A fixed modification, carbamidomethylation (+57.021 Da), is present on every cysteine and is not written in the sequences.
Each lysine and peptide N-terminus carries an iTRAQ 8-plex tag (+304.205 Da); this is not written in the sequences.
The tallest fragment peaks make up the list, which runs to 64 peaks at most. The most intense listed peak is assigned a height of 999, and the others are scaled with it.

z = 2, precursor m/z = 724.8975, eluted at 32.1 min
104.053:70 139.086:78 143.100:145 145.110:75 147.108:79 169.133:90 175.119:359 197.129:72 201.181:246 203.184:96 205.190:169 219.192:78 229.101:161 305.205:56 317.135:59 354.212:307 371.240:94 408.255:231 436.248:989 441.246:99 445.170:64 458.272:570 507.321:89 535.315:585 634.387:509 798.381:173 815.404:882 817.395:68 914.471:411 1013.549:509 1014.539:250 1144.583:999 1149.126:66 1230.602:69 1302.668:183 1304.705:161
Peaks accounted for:
| m/z | ion |
|---|---|
| 104.05 | imm. M |
| 169.13 | internal VP-CO |
| 175.12 | y1 |
| 197.13 | internal VP |
| 229.10 | internal PM |
| 354.21 | y3-NH3 |
| 371.24 | y3 |
| 408.26 | a1 |
| 436.25 | b1 |
| 441.25 | y4-NH3 |
| 445.17 | internal PMES |
| 458.27 | y4 |
| 507.32 | a2 |
| 535.32 | b2 |
| 634.39 | b3 |
| 798.38 | y7-NH3 |
| 815.40 | y7 |
| 914.47 | y8 |
| 1013.55 | y9 |
Rank 1: MVVPMESPVR
Conf.: almost certain
Mods: only the fixed ones
Precursor error: -2.0 ppm
Backbone bonds with an ion: 6 of 9
Precursor neutral mass: 1447.780 Da

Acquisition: The sample was digested using trypsin. Instrument | Q Exactive.